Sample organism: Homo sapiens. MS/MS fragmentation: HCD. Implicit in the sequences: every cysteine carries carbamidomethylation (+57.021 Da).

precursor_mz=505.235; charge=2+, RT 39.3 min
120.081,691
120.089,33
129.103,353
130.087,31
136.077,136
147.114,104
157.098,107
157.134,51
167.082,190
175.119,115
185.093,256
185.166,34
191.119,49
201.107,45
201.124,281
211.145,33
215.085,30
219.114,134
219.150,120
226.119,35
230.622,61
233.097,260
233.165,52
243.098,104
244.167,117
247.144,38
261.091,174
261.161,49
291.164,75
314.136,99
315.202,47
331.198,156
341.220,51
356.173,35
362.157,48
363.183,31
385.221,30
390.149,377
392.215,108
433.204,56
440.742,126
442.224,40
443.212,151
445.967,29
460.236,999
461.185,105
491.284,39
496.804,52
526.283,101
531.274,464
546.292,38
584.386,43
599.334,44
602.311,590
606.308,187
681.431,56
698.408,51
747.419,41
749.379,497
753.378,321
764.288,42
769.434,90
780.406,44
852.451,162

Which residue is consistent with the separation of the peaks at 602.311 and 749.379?
The observed gap, 147.068, agrees with the residue mass of phenylalanine (F), 147.068.

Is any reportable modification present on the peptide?
No.

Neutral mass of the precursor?
That works out to 1008.455 Da: (m/z − 1.00728) × 2.

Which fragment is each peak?
* 175.119 = y1
* 363.183 = y3
* 460.236 = y4
* 230.622 = y4 2+
* 531.274 = y5
* 602.311 = y6
* 749.379 = y7
* 261.091 = b2
* 442.224 = y4-H2O
* 443.212 = y4-NH3
* 390.149 = b3-H2O
* 461.185 = b4-H2O
* 233.097 = a2
* 191.119 = internal FA-CO
* 219.114 = internal FA
* 120.081 = imm. F

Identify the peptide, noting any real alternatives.
EMFAAPMGR, near certain

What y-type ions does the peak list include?
y1, y3, y4, y5, y6 and y7.

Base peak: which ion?
Peak at m/z 460.236, assigned y4: the last 4 residues (PMGR), charge 1+.